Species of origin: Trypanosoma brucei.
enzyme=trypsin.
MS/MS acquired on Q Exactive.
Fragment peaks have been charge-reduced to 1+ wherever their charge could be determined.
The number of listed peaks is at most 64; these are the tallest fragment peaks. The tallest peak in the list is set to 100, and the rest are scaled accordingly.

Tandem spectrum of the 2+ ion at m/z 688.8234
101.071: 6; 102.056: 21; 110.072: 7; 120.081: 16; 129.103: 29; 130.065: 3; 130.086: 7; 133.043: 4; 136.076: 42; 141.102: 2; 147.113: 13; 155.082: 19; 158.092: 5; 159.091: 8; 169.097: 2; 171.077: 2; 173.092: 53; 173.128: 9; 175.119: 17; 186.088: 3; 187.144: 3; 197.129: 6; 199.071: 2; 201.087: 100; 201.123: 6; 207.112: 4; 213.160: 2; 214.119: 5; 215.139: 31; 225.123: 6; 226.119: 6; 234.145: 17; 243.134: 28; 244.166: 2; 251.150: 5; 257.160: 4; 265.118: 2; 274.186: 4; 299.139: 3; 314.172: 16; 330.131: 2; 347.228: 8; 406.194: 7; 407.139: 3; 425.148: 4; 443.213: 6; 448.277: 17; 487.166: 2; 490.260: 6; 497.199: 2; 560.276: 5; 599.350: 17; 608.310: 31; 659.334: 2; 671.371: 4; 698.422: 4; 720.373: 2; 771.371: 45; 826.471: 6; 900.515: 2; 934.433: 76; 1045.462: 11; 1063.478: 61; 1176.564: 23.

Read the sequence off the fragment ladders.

The precursor at m/z 688.8234 with charge 2+ has a neutral mass of 1375.632 Da.

With water plus a proton (19.018) as the starting point, the y ladder from the C-terminus reads:
y1 147.113: +128.095 = K
y2 234.145: +87.032 = S
y3 347.228: +113.083 = L/I
y4 448.277: +101.049 = T
y5 608.310: +160.033 = C(+57.02)
y6 771.371: +163.061 = Y
y7 934.433: +163.062 = Y
y8 1063.478: +129.045 = E
y9 1176.564: +113.086 = L/I
How far from the last y ion to MH+? 200.08 = a gap that fits A + E (order open)

b series, read from the N-terminus, starting from a proton (1.007):
b2 201.087: +200.080 = a gap that fits A + E (order open)
b3 314.172: +113.085 = L/I
b4 443.213: +129.041 = E

So far the sequence reads <200.080>LEYYC(cam)TLSK, with masses in place of the unread parts. L = Leu or Ile.

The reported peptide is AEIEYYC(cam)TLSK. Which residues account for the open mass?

Gap 200.080 -> AE (200.080)
Total: 1375.633 Da calculated, 1375.632 Da from the precursor.

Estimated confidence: 99%
Identified fragments:
  102.06 imm. E
  129.10 y1-H2O
  130.09 y1-NH3
  133.04 imm. C(cam)
  136.08 imm. Y
  147.11 y1
  173.09 a2
  173.13 int(LS-CO)
  187.14 int(TL-CO)
  197.13 int(TL-H2O)
  201.09 b2
  201.12 int(LS)
  215.14 int(TL)
  225.12 int(EI-H2O)
  234.15 y2
  243.13 int(EI)
  314.17 b3
  347.23 y3
  407.14 int(YC(cam)T-H2O)
  425.15 int(YC(cam)T)
  443.21 b4
  448.28 y4
  487.17 int(YYC(cam))
  608.31 y5
  771.37 y6
  934.43 y7
  1045.46 y8-H2O
  1063.48 y8
  1176.56 y9